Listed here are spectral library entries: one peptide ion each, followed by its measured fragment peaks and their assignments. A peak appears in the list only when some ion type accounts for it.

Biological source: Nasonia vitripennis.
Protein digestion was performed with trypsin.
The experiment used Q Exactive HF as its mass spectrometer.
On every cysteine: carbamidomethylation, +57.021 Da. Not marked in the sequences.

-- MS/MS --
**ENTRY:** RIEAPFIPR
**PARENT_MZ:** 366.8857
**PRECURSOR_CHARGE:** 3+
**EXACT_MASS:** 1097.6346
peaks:
[84.0449,119] E-H2O immonium
[86.0969,1000] L/I immonium
[102.0555,43] E immonium
[120.0809,429] F immonium
[175.1187,129] y1
[191.1178,120] b3-H2O++
[255.1440,44] y2-NH3
[272.1716,149] y2
[315.1932,44] y5++
[371.2366,28] a3
[385.2551,87] y3
[399.2340,113] b3
[442.2758,57] a4
[470.2702,197] b4
[532.3238,114] y4
[629.3796,49] y5
[686.3955,33] a6
[714.3918,77] b6
How sure: 0.99

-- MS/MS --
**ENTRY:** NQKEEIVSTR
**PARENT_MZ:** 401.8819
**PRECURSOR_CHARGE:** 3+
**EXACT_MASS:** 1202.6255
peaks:
[84.0446,69] E-H2O immonium
[84.0813,341] K-NH3 immonium
[86.0969,1000] L/I immonium
[87.0558,82] a1
[101.0710,50] Q immonium
[102.0552,62] E immonium
[158.0921,67] y1-NH3
[175.1188,334] y1
[231.6360,25] y4++
[276.1673,25] y2
[363.1979,460] y3
[462.2669,361] y4
[481.2683,24] y8++
[500.2549,26] b4
[536.2830,347] y9-H2O++
[575.3577,27] y5
[612.2630,50] b5-NH3
[629.2867,104] b5
How sure: 0.99

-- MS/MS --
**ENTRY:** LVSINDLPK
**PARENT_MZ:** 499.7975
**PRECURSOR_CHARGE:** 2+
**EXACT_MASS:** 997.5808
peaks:
[70.0657,268] P immonium
[72.0814,290] V immonium
[84.0812,137] K-NH3 immonium
[86.0969,1000] L/I immonium
[87.0556,30] N immonium
[129.1021,235] y1-H2O
[130.0862,54] y1-NH3
[147.1127,130] y1
[173.1280,84] int(SI-CO)
[185.1646,608] a2
[201.1227,66] int(SI)
[213.1595,143] b2
[226.1543,56] y2-H2O
[229.1187,27] int(DL)
[244.1651,288] y2
[343.1621,28] int(IND)
[357.2508,44] y3
[430.1918,95] int(SIND)
[586.3181,47] y5
[699.4044,36] y6
[786.4351,289] y7
[885.5064,27] y8
How sure: 0.99